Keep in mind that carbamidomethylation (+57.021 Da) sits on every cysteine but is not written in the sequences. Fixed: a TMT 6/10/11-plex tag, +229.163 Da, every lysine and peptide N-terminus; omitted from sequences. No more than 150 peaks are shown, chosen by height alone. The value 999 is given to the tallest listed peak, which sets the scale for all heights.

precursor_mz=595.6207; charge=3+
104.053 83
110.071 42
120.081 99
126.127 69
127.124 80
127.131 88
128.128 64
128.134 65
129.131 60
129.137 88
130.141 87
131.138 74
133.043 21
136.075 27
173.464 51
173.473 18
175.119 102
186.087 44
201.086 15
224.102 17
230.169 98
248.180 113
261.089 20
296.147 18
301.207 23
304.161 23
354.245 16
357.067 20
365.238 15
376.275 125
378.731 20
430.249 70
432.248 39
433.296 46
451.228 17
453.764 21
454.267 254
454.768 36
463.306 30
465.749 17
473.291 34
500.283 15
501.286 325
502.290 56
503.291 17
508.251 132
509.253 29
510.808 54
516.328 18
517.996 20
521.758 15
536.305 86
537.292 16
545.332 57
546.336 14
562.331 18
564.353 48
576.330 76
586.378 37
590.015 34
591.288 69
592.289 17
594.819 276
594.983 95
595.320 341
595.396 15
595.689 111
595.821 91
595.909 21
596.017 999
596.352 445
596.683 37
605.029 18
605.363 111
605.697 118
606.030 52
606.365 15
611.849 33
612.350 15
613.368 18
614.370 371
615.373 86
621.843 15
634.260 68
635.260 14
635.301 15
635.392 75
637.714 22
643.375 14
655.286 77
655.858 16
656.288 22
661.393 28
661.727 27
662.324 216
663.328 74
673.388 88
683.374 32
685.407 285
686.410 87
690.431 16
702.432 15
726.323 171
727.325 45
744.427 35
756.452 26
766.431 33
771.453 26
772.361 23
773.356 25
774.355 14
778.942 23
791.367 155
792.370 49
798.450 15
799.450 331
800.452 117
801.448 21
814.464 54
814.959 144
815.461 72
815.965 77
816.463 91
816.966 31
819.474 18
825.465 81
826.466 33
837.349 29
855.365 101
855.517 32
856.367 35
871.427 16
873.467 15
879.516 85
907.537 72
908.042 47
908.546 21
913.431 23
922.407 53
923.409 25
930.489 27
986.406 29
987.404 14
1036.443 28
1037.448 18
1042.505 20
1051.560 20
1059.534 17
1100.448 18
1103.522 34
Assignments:
mz,ion
104.053,immonium M
120.081,immonium F
126.127,reporter
127.124,reporter
127.131,reporter
128.128,reporter
128.134,reporter
129.131,reporter
129.137,reporter
130.141,reporter
131.138,reporter
175.119,y1
230.169,cleaved tag
301.207,b1
304.161,y2
430.249,b2
451.228,y3
473.291,a3
501.286,b3
502.290,b3 isotope
503.291,b3 2nd isotope
508.251,y4
509.253,y4 isotope
586.378,a4
591.288,y5-CH4SO
592.289,y5-CH4SO isotope
614.370,b4
615.373,b4 isotope
655.286,y5
656.288,y5 isotope
662.324,y6-CH4SO
663.328,y6-CH4SO isotope
685.407,b5
686.410,b5 isotope
726.323,y6
727.325,y6 isotope
771.453,a6
791.367,y7-CH4SO
792.370,y7-CH4SO isotope
799.450,b6
800.452,b6 isotope
837.349,y7-H2O
855.365,y7
856.367,y7 isotope
922.407,y8-CH4SO
923.409,y8-CH4SO isotope
930.489,b7
986.406,y8
987.404,y8 isotope
1036.443,y9-CH4SO
1037.448,y9-CH4SO isotope
1042.505,b8-NH3
1059.534,b8
1100.448,y9
Ranking: {"AEAIANMEAM(ox)GFER": "confident, 99%"}
Formula: C72[13C]4H122N19[15N]O25S2
Theoretical neutral mass: 1783.8436 Da
Precursor mass error: -1.9 ppm
Matched intensity: 43%
Backbone bonds with an ion: 13 of 13
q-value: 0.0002
Protein: UV excision repair protein RAD23 (CTHT_0025730, G0S673)
Species: Chaetomium thermophilum
Residues the ladder does not order: none

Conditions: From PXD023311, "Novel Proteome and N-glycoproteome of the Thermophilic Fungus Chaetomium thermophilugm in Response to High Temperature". organism=Thermochaetoides thermophila. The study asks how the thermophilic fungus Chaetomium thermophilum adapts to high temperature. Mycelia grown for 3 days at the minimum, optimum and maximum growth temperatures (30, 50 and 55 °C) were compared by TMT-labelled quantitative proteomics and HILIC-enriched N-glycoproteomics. Sample details: strain: CGMCC 3.17990; material: mycelium; medium: CCM medium; time: 3 days growth; temperature: 30, 50 and 55 °C mixed in one TMT set; fraction: 9. Proteins were digested with trypsin. Instrument and fragmentation method: Q Exactive Plus, HCD.